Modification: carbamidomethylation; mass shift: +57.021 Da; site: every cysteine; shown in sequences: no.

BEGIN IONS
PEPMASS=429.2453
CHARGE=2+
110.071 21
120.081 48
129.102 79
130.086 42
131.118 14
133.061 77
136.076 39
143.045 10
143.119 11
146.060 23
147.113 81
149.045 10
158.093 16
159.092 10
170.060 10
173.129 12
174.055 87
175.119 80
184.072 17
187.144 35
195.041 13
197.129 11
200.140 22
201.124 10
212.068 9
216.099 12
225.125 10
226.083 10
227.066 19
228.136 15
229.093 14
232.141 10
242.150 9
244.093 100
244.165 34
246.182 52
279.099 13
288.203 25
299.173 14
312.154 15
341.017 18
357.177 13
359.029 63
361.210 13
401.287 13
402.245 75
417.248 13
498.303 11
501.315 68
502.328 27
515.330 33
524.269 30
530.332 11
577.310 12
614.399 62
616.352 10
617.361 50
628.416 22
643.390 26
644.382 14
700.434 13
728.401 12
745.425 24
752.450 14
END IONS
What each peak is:
175.119 y_1 +R
232.141 y_2 +G
402.245 y_4 +GL
501.315 y_5 +V
614.399 y_6 +L
244.093 b_2 +DQ
357.177 b_3 +L
158.093 y_1-NH3
226.083 b_2-H2O
227.066 b_2-NH3
216.099 a_2
228.136 internal GLG
Potential peptides:
1. DQLVGLGR - very high
PTMs: none | Calculated monoisotopic mass: 856.4767 Da | Share of listed intensity explained: 27% | Backbone bonds with an ion: 5 of 7 | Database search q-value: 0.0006 | Taxon: Homo sapiens | Precursor neutral mass: 856.476 Da | Residues whose order the peaks leave open: D1-Q2, G5-L6

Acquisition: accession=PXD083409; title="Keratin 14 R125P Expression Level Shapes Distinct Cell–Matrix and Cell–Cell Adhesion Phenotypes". The biological material was derived from Homo sapiens. The digest was prepared with trypsin. Instrument used: Q Exactive HF.